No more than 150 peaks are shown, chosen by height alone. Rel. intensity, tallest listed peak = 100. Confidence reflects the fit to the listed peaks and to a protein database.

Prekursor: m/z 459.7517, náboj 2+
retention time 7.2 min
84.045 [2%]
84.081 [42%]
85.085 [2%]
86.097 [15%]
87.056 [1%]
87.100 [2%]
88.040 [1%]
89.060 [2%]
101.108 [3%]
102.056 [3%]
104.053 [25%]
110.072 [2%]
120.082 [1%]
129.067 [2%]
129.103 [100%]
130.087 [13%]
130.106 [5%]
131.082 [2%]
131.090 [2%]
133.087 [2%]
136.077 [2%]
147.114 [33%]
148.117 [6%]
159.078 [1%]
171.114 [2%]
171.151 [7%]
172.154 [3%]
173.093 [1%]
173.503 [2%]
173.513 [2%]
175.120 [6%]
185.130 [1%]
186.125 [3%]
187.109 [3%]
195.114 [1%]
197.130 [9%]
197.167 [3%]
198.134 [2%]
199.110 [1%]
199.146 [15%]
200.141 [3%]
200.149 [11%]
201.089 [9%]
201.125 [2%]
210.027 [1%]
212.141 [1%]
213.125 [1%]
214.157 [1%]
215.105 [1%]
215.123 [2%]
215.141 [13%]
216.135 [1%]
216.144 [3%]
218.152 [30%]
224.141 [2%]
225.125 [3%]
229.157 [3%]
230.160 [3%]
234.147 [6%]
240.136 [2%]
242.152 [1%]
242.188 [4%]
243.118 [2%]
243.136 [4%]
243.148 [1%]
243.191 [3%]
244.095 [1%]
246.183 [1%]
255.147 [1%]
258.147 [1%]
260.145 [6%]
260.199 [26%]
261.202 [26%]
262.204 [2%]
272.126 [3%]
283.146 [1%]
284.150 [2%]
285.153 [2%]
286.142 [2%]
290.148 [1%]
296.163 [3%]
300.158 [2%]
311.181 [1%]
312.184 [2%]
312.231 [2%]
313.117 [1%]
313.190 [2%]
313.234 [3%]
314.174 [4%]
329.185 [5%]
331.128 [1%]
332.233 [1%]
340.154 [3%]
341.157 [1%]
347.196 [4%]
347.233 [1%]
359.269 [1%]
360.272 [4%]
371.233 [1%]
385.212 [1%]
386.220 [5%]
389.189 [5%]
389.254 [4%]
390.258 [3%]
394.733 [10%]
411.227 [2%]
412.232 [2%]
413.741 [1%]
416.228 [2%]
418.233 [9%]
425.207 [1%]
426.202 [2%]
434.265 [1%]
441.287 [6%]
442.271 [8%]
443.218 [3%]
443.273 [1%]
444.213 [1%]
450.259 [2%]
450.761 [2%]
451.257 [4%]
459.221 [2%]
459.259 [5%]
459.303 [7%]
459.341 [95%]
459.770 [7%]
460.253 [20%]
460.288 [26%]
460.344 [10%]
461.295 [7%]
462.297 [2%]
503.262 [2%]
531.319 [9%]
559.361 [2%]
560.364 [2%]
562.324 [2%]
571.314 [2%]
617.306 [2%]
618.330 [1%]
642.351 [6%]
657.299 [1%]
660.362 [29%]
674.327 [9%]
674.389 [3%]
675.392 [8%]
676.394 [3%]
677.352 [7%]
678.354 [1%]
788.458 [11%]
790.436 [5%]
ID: QLNSESIK (98%)
Backbone bonds with an ion: 5 of 7
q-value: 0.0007
Protein match: Protein PDC2 (PDC2, P32896)
Organism: Saccharomyces cerevisiae
Precursor neutral mass: 917.489 Da
Annotation: 84.045 (immonium E-H2O); 84.081 (immonium K-NH3); 85.085 (immonium K-NH3 isotope); 86.097 (immonium L/I); 87.056 (immonium N); 87.100 (immonium L/I isotope); 101.108 (immonium K); 102.056 (immonium E); 129.103 (y1-H2O); 130.087 (y1-NH3); 130.106 (y1-H2O isotope); 131.090 (y1-NH3 isotope); 147.114 (y1); 148.117 (y1 isotope); 214.157 (a2); 224.141 (b2-H2O); 225.125 (b2-NH3); 242.152 (b2); 242.188 (y2-H2O); 260.199 (y2); 347.233 (y3); 426.202 (b4-NH3); 677.352 (y6); 678.354 (y6 isotope); 790.436 (y7)

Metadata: The sample was taken from Saccharomyces cerevisiae. Experimental condition: method: nano C18 LC, Orbitrap Fusion DDA, label-free. The proteins underwent trypsin digestion. Fragmentation = HCD.